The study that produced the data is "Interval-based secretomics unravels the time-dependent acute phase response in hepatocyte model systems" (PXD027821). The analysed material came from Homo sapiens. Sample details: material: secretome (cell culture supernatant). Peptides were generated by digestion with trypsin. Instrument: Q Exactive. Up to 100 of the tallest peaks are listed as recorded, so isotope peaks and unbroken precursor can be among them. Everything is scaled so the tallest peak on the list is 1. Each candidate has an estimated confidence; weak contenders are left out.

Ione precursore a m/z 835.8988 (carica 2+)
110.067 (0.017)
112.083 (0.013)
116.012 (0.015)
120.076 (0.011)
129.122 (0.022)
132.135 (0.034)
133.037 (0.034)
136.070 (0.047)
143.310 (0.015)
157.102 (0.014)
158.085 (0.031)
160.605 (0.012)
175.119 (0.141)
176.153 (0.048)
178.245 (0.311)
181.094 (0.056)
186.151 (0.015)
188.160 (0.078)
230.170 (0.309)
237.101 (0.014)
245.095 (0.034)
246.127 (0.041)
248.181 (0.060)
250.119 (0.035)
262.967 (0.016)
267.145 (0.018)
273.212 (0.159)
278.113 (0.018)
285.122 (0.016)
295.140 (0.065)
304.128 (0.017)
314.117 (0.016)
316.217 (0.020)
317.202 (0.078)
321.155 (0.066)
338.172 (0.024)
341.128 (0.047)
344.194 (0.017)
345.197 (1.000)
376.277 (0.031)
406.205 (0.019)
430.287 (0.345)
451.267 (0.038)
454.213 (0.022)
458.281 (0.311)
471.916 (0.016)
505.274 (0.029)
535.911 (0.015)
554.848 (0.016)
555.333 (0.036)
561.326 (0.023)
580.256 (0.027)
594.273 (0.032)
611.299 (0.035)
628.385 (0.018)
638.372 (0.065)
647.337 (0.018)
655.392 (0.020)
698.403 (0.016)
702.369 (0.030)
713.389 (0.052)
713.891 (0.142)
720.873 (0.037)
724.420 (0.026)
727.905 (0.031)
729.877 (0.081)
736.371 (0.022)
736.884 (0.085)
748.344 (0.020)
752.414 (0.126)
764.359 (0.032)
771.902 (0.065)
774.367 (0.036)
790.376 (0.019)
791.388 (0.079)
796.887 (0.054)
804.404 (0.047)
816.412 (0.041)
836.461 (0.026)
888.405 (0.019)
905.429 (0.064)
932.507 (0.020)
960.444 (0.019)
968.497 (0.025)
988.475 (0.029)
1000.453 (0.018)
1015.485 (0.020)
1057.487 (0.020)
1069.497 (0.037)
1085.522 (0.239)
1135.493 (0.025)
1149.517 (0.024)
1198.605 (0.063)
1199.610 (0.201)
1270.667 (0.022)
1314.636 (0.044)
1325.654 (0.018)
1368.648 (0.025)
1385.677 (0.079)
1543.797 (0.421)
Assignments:
175.12,y1
230.17,tag ion
317.20,a1
321.16,y2-17
345.20,b1
430.29,a2
451.27,y3
458.28,b2
555.33,b3
594.27,y4-17
611.30,y4
638.37,b4-64
702.37,b4
752.41,b5-64
791.39,y6-64
816.41,b5
905.43,y7-64
1149.52,y9-64
Likeliest peptide: [TMT6plex]-DIPM[Oxidation]NPM[Oxidation]C[Carbamidomethyl]IYR
Confidence: 99%
Not ruled out: n/a
Modified residues: a TMT 6/10/11-plex tag on the N-terminus, oxidation on M4, oxidation on M7 and carbamidomethylation on C8
Formula: C68[13C]4H116N17[15N]O21S3
Calculated mass: 1669.7829 Da
Backbone bonds with an ion: 8 of 10
Species: Homo sapiens